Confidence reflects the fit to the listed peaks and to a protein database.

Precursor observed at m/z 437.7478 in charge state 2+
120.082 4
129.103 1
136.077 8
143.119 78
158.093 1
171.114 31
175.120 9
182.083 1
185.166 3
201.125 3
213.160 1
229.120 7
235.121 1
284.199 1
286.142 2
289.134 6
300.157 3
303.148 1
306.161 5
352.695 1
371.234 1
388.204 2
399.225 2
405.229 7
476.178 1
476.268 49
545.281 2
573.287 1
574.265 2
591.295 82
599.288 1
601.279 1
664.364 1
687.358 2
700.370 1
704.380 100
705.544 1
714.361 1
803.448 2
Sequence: AVIDAVMR
Probability: 99%
PTMs: none | Share of listed intensity explained: 94% | Cleavages seen: 7 of 7 | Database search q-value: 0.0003 | Measured neutral mass: 873.481 Da
Fragment matches:
175.120  y(1) +R
306.161  y(2) +M
405.229  y(3) +V
476.268  y(4) +A
591.295  y(5) +D
704.380  y(6) +I
352.695  y(6)++
803.448  y(7) +V
171.114  b(2) +AV
284.199  b(3) +I
399.225  b(4) +D
700.370  b(7) +AVM
158.093  y(1)-NH3
289.134  y(2)-NH3
388.204  y(3)-NH3
573.287  y(5)-H2O
574.265  y(5)-NH3
687.358  y(6)-NH3
143.119  a(2)
371.234  a(4)
185.166  int. VI-CO
201.125  int. ID-CO
213.160  int. VI
229.120  int. ID
286.142  int. DAV
300.157  int. IDA

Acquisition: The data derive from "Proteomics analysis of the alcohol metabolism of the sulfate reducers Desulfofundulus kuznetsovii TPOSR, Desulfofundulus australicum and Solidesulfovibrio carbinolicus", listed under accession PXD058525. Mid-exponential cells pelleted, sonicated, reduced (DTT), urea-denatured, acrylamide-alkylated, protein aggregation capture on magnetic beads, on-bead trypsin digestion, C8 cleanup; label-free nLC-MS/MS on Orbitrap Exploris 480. Sample details: material: cells; genotype: wild type; treatment: electron donor: ethanol; dose: 20 mM; medium: sulfate basal medium with cobalt and vitamin B12; time: mid-exponential phase. Proteins were digested with trypsin. Instrument: Orbitrap Exploris 480; fragmentation: HCD.